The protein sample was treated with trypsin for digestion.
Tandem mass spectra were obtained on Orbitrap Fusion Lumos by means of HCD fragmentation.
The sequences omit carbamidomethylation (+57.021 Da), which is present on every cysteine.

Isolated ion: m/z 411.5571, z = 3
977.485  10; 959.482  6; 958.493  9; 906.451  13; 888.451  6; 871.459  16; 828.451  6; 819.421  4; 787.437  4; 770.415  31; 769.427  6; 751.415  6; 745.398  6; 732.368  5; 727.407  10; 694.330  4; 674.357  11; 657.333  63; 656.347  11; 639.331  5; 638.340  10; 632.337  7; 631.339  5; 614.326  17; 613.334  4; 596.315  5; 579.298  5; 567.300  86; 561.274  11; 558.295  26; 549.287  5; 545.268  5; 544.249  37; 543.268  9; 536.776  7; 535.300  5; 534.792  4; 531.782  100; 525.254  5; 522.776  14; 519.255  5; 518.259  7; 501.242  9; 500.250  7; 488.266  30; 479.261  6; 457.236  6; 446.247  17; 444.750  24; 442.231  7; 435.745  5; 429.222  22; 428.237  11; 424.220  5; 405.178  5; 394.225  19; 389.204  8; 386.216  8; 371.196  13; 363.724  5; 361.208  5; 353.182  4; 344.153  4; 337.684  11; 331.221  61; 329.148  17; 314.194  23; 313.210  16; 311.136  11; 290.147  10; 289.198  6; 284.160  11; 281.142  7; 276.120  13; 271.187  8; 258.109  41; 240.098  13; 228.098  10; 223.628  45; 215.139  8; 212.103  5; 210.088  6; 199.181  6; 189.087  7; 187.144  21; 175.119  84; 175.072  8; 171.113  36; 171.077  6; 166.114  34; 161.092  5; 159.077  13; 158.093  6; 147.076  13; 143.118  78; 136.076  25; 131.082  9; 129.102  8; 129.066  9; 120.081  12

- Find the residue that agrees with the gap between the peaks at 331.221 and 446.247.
  The spacing of 115.026 matches aspartate (D), whose residue mass is 115.027.

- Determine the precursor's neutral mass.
  Applying (m/z − 1.00728) × 3 yields 1231.649 Da.

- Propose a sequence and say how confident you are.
  VASSTLLDDRR
Chance of being right: 0.99
Also possible: none

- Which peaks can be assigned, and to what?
  175.119 is y1 +R, 331.221 is y2 +R, 166.114 is y2^2+, 446.247 is y3 +D, 223.628 is y3^2+, 561.274 is y4 +D, 281.142 is y4^2+, 674.357 is y5 +L, 337.684 is y5^2+, 787.437 is y6 +L, 394.225 is y6^2+, 444.750 is y7^2+ +T, 488.266 is y8^2+ +S, 531.782 is y9^2+ +S, 567.300 is y10^2+ +A, 171.113 is b2 +VA, 158.093 is y1-NH3, 313.210 is y2-H2O, 314.194 is y2-NH3, 428.237 is y3-H2O, 429.222 is y3-NH3, 543.268 is y4-H2O, 544.249 is y4-NH3, 656.347 is y5-H2O, 657.333 is y5-NH3, 769.427 is y6-H2O, 770.415 is y6-NH3, 871.459 is y7-NH3, 435.745 is y7-H2O^2+, 958.493 is y8-NH3, 479.261 is y8-H2O^2+, 522.776 is y9-H2O^2+, 558.295 is y10-H2O^2+, 143.118 is a2, 131.082 is AS-CO internal, 147.076 is SS-CO internal, 159.077 is AS internal, 161.092 is ST-CO internal, 171.077 is ST-H2O internal, 175.072 is SS internal, 187.144 is TL-CO internal, 189.087 is ST internal, 215.139 is TL internal, 258.109 is SST-H2O internal, 276.120 is SST internal, 389.204 is SSTL internal, 500.250 is LDDR internal

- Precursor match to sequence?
  Compared with the calculated m/z (411.5580), the error amounts to -2.1 ppm.

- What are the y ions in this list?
  y1, y2, y3, y4, y5, y6, y7, y8, y9 and y10.

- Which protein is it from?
  General vesicular transport factor p115 (Uso1, Q9Z1Z0), residues 30 to 40.